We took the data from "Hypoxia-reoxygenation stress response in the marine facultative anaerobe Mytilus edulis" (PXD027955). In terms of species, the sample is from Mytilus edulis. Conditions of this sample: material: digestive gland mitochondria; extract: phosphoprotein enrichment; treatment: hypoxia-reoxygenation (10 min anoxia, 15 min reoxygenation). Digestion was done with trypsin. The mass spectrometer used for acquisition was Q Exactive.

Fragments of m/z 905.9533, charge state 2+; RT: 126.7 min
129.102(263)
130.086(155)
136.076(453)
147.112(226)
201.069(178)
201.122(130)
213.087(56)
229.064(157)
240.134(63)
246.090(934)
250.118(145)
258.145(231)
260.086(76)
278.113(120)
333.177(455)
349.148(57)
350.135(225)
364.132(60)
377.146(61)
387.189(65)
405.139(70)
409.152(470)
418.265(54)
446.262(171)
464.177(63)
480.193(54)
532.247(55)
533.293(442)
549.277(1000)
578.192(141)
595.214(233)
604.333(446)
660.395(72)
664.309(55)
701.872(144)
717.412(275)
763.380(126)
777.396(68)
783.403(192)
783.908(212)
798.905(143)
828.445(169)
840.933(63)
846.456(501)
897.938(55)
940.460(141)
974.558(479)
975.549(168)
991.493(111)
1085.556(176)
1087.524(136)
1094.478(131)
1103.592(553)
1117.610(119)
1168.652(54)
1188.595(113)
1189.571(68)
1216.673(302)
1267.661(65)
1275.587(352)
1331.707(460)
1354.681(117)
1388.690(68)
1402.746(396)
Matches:
#1 MNYADIEKEIASLGEK (confidence 90%)
Modifications: none | Monoisotopic mass: 1809.8819 Da | Mass error: +5.6 ppm | Share of listed intensity explained: 71% | Backbone bonds with an ion: 13 of 15 | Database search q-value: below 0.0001 | Protein match: Dihydrolipoyllysine-residue succinyltransferase component of 2-oxoglutarate dehydrogenase complex, mitochondrial (MEDL_41700, A0A8S3TBG8) | Residues: 353-368
Marked peaks: 246.090 is b2; 1103.592 is y10; 846.456 is y8; 974.558 is y9; 409.152 is b3; 1331.707 is y12; 333.177 is y3; 136.076 is imm. Y; 604.333 is y6; 533.293 is y5; 1402.746 is y13; 1216.673 is y11; 717.412 is y7; 129.102 is y1-H2O; 595.214 is b5; 258.145 is y2-H2O; 147.112 is y1; 350.135 is internal YAD; 783.908 is y14++ isotope; 783.403 is y14++; 446.262 is y4; 828.445 is y8-H2O; 229.064 is b2-NH3; 130.086 is y1-NH3; 250.118 is internal NY-CO; 701.872 is y13++; 578.192 is b5-NH3; 1094.478 is b9; 201.122 is internal SL; 278.113 is internal NY; 1189.571 is b10-H2O; 387.189 is internal EKE; 464.177 is internal NYAD; 349.148 is internal NYA; 480.193 is b4